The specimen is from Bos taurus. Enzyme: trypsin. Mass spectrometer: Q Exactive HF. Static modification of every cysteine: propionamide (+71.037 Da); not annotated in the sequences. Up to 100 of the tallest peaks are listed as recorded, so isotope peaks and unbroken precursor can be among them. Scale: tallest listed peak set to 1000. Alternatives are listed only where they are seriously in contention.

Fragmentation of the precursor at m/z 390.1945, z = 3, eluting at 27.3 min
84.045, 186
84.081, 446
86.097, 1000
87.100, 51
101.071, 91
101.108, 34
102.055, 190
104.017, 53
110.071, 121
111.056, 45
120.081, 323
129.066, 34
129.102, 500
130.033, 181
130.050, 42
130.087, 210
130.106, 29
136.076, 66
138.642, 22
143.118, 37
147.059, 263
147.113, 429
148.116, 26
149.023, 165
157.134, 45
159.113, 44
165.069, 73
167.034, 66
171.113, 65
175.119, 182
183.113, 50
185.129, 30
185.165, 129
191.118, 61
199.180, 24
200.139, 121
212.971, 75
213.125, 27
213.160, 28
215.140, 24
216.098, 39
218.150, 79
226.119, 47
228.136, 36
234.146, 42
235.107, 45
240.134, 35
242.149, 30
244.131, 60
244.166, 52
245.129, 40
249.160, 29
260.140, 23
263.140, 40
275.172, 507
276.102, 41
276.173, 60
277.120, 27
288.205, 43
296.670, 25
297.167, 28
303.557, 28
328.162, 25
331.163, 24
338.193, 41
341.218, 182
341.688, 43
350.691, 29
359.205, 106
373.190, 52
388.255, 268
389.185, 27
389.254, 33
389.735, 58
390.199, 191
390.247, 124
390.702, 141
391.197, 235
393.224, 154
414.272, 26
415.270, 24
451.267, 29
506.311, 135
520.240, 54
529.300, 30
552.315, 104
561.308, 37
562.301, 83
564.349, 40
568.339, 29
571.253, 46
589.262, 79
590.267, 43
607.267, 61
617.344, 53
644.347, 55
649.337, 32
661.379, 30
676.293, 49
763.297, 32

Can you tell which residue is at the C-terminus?
Lysine (K)

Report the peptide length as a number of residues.
10 residues in total.

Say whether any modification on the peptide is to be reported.
No reportable modification.

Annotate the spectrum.
imm(L/I) = 86.10, y3 = 275.17, y1-H2O = 129.10, imm(K-NH3) = 84.08, y1 = 147.11, imm(F) = 120.08, y4 = 388.26, y1-NH3 = 130.09, imm(E) = 102.06, imm(E-H2O) = 84.05, y2-H2O = 200.14, y5 = 562.30, b5-H2O = 589.26, y2 = 218.15, b5 = 607.27, y3 isotope = 276.17, b2 = 244.13, b4 = 520.24, b3-H2O = 373.19, imm(L/I) isotope = 87.10, b2-H2O = 226.12, b5-H2O isotope = 590.27, a1 = 101.11, y6 = 649.34, LGA internal = 242.15, y1 isotope = 148.12

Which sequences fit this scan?
KDFESCLGAK (confidence 99%)

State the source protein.
Cytoplasmic aconitate hydratase (ACO1, Q0VCU1), residues 387 to 396.